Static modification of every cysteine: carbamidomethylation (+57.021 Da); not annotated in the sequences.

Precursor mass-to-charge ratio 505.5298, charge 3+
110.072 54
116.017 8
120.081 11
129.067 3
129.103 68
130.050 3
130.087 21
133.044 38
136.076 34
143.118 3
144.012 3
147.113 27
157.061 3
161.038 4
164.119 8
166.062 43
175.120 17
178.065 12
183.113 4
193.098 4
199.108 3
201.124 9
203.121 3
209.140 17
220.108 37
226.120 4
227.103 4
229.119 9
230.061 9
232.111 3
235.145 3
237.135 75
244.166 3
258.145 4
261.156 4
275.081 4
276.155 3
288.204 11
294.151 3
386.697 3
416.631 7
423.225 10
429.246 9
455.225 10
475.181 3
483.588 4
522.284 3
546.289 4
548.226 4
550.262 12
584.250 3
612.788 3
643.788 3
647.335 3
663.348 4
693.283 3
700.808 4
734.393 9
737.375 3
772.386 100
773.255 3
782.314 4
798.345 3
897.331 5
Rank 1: CCVCHDVCYNK
Est. probability: 99%
Other contenders: n/a
Chemical formula: C59H91N19O20S4
Monoisotopic mass: 1513.5571 Da
Precursor error: +6.9 ppm
Explained intensity: 33%
Bonds covered: 6 of 10
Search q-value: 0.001
Observed mass: 1513.568 Da
Labelled peaks:
110.072 54 imm H
116.017 8 ?
120.081 11 ?
129.067 3 ?
129.103 68 y1-H2O
130.050 3 ?
130.087 21 y1-NH3
133.044 38 a1
136.076 34 imm Y
143.118 3 ?
144.012 3 ?
147.113 27 y1
157.061 3 ?
161.038 4 ?
164.119 8 ?
166.062 43 ?
175.120 17 ?
178.065 12 ?
183.113 4 ?
193.098 4 ?
199.108 3 ?
201.124 9 ?
203.121 3 ?
209.140 17 ?
220.108 37 ?
226.120 4 ?
227.103 4 ?
229.119 9 ?
230.061 9 ?
232.111 3 ?
235.145 3 ?
237.135 75 ?
244.166 3 ?
258.145 4 ?
261.156 4 y2
275.081 4 ?
276.155 3 ?
288.204 11 ?
294.151 3 ?
386.697 3 ?
416.631 7 b6^2
423.225 10 ?
429.246 9 ?
455.225 10 ?
475.181 3 ?
483.588 4 ?
522.284 3 ?
546.289 4 ?
548.226 4 y8^2
550.262 12 ?
584.250 3 y4
612.788 3 ?
643.788 3 ?
647.335 3 ?
663.348 4 ?
693.283 3 ?
700.808 4 ?
734.393 9 ?
737.375 3 ?
772.386 100 ?
773.255 3 ?
782.314 4 ?
798.345 3 y6
897.331 5 ?

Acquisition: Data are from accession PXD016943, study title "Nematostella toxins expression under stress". Species: Nematostella vectensis. Conditions of this sample: material: whole polyps (3 females pooled); strain: North Carolina population; treatment: control (20 °C, normal conditions). Cleavage enzyme: trypsin. Data were collected with HCD fragmentation on Q Exactive.